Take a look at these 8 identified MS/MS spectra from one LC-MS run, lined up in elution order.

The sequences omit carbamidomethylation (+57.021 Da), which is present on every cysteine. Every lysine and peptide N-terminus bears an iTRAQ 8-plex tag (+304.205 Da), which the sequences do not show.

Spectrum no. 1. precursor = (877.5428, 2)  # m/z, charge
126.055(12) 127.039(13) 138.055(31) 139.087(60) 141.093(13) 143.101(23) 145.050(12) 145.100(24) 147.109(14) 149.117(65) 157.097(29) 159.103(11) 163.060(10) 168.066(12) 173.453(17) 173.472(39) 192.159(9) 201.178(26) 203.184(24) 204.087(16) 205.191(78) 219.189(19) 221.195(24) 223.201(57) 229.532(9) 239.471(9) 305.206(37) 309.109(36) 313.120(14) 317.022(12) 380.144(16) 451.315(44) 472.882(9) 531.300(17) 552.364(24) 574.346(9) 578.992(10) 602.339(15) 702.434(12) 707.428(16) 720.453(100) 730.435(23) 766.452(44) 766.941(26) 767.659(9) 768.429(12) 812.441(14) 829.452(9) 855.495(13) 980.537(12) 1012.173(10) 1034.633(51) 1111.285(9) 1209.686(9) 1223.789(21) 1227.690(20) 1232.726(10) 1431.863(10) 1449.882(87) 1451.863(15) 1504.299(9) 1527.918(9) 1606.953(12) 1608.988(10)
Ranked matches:
  PEAKPATK	high
Ion assignments:
ion	m/z
y1	451.32
b2	531.30
y2	552.36
a3	574.35
b3	602.34
y4-H2O	702.43
y4	720.45
b4	1034.63
y6	1223.79

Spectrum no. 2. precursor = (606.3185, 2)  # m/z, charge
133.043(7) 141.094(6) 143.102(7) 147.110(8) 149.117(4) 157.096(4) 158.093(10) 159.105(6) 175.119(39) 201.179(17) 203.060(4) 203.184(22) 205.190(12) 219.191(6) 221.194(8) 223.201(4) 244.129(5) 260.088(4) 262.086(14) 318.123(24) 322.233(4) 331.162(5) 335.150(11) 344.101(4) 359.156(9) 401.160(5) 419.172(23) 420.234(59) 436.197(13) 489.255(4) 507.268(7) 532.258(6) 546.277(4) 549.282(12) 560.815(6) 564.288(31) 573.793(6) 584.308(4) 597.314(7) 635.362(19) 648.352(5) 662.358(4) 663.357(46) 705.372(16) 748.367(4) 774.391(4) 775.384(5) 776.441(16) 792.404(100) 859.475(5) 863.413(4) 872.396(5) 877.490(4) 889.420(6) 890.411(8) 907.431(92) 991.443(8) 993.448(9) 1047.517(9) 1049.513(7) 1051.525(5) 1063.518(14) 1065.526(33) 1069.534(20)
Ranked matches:
  DSGVITCR	high
Ion assignments:
ion	m/z
imm C(cam)	133.04
int. GV	157.10
y1-NH3	158.09
y1	175.12
int. SGV	244.13
int. TC	262.09
y2-NH3	318.12
y2	335.15
y3-NH3	419.17
b1	420.23
y3	436.20
b2-H2O	489.26
b2	507.27
y4-NH3	532.26
b3-H2O	546.28
y4	549.28
b3	564.29
p-H2O²⁺	597.31
a4	635.36
y5	648.35
b4	663.36
y6	705.37
y7-H2O	774.39
y7-NH3	775.38
b5	776.44
y7	792.40
b6-H2O	859.48
b6	877.49

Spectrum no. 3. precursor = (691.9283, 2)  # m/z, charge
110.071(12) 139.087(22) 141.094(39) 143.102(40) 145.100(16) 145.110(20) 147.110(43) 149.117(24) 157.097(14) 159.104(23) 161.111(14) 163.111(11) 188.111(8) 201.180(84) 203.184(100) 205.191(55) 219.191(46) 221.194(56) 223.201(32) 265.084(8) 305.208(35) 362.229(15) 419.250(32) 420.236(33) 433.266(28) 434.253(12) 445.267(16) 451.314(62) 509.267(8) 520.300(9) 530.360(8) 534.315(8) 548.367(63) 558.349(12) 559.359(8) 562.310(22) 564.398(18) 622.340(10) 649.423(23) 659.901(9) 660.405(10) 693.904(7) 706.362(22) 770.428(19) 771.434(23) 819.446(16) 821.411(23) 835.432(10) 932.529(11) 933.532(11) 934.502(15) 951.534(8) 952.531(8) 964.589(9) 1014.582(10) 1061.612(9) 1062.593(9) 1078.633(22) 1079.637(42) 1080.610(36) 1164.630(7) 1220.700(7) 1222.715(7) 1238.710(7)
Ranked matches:
  NGTEILK	fairly high
Ion assignments:
ion	m/z
b1	419.25
y1	451.31
y2	564.40
b4	706.36
b5	819.45
b6	932.53
b6 M+1	933.53
y6	964.59

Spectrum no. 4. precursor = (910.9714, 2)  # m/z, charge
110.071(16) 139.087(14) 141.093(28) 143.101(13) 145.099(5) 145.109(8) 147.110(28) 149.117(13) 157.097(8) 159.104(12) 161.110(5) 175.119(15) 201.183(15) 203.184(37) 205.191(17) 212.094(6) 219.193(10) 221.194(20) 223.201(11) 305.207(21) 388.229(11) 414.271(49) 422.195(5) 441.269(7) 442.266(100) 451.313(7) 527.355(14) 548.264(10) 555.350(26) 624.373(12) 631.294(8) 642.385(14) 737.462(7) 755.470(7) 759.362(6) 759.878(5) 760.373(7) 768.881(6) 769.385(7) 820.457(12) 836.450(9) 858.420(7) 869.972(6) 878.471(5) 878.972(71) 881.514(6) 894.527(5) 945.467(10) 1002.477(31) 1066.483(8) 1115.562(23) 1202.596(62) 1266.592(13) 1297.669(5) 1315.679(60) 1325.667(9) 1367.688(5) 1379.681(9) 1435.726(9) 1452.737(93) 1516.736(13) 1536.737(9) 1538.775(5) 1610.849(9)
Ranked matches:
  HLSLGSVQM[Oxidation]CGVGR	high
Ion assignments:
ion	m/z
imm H	110.07
y1	175.12
y4	388.23
a1	414.27
b1	442.27
a2	527.36
y5	548.26
b2	555.35
b3-H2O	624.37
y6-CH4SO	631.29
b3	642.39
b4-H2O	737.46
b4	755.47
y8-CH4SO	858.42
p-CH4SO²⁺	878.97
b6-H2O	881.51
y10-CH4SO	1002.48
y10	1066.48
y11-CH4SO	1115.56
y12-CH4SO	1202.60
y12	1266.59
y13-CH4SO	1315.68
y13	1379.68

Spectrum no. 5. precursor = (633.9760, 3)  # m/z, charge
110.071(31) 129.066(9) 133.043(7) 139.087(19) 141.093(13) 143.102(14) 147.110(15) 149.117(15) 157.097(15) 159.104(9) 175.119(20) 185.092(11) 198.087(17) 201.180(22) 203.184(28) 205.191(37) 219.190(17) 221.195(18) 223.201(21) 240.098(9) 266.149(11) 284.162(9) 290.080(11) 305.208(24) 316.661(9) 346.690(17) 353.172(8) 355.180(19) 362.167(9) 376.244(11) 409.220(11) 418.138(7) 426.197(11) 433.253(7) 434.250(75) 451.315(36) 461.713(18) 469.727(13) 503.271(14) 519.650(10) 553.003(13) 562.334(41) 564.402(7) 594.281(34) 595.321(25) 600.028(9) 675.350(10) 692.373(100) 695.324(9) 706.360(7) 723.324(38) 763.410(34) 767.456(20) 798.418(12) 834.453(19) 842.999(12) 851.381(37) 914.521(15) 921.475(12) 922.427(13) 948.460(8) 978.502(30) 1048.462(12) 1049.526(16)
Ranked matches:
  ECEQAGSAAPSVFSR	high
Ion assignments:
ion	m/z
int. AG	129.07
imm C(cam)	133.04
int. PS-CO	157.10
y1	175.12
int. PS	185.09
int. PSV-H2O	266.15
int. PSV	284.16
int. CE	290.08
y6²⁺	346.69
y3	409.22
int. CEQ	418.14
b1	434.25
b2	594.28
y5	595.32
y6-NH3	675.35
y6	692.37
a3	695.32
b3	723.32
y7	763.41
y8	834.45
b4	851.38
y9	921.48
b5	922.43
y10	978.50
b7-H2O	1048.46
y11	1049.53

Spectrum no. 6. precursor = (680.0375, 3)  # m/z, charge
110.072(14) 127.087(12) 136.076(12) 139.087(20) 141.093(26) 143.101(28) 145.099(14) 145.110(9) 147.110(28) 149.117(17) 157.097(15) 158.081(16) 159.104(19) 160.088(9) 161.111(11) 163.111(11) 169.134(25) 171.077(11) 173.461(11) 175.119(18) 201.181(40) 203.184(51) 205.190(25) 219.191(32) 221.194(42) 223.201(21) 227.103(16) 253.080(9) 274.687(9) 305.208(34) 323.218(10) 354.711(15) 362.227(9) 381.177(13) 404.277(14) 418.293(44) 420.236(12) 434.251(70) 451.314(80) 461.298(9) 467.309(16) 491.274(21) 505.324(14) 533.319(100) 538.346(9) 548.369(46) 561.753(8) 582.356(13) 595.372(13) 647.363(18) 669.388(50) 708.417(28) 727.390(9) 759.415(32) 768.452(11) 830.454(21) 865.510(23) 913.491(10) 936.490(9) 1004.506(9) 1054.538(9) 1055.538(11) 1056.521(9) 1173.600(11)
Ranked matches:
  EVPEATQNPVSMK	high
Ion assignments:
ion	m/z
b1	434.25
y1	451.31
a2	505.32
b2	533.32
y2	582.36
y3	669.39
b4	759.42
y4	768.45
b5	830.45
y5	865.51
b6-H2O	913.49
b8	1173.60

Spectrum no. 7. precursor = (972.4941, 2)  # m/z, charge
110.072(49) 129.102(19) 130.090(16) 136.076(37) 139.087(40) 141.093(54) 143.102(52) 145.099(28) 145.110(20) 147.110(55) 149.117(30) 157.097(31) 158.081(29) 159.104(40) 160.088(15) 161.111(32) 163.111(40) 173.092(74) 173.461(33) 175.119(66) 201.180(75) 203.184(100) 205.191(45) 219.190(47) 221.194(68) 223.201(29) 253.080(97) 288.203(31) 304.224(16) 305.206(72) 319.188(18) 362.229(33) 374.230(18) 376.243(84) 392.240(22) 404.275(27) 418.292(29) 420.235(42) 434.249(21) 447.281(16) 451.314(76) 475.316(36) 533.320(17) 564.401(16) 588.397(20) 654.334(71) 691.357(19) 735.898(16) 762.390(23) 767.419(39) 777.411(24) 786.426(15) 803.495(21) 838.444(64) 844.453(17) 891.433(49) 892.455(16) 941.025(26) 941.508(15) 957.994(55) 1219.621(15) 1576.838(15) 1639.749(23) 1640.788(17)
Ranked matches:
  AASYFFDGSSYAVVR	fairly high
Ion assignments:
ion	m/z
imm Y	136.08
y1	175.12
y8	838.44
b5	844.45

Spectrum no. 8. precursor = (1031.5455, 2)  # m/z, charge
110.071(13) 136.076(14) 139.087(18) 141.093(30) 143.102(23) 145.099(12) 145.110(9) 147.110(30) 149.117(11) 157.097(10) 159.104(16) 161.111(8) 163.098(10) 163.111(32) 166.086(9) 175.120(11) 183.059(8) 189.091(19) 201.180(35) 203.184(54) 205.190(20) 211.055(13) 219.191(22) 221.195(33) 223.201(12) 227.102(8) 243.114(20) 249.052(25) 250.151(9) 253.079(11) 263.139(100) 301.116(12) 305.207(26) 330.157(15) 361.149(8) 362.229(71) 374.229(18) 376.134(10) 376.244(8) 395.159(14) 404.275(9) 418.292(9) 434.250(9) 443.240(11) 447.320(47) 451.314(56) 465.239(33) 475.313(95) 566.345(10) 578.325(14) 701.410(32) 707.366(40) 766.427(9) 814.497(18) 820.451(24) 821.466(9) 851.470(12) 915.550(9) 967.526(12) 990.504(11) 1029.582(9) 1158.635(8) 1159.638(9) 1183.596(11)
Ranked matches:
  CLELFSELAEDK	high
Ion assignments:
ion	m/z
y1	451.31
b1	465.24
y2	566.35
b2	578.33
b3	707.37
y4	766.43
b4	820.45
b5	967.53
b7	1183.60

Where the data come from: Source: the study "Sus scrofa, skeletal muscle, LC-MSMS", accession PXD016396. The specimen is from Sus scrofa domesticus. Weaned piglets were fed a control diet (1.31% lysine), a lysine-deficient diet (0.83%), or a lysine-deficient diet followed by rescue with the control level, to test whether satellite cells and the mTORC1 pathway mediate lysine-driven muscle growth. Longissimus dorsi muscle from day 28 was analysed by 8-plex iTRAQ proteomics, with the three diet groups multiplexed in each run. The digesting enzyme was trypsin. The fragmentation method was HCD, and the measurements were made on Orbitrap Fusion.